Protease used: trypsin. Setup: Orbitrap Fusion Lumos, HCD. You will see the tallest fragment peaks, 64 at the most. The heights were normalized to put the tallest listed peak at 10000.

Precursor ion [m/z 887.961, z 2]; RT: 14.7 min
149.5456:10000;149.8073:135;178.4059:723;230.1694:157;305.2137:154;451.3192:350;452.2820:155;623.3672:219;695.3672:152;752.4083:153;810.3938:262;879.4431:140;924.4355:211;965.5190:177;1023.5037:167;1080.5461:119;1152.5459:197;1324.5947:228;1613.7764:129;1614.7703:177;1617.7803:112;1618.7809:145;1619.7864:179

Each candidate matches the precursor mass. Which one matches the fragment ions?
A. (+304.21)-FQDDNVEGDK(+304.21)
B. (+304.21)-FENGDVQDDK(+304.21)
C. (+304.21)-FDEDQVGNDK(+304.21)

Answer: A, (+304.21)-FQDDNVEGDK(+304.21).

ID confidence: 0.99
Interpreted peaks:
cleaved tag	305.2137
y1+	451.3192
b1+	452.2820
y3+	623.3672
b3+	695.3672
y4+	752.4083
b4+	810.3938
parent-NH3++	879.4431
b5+	924.4355
y6+	965.5190
b6+	1023.5037
y7+	1080.5461
b7+	1152.5459
b9+	1324.5947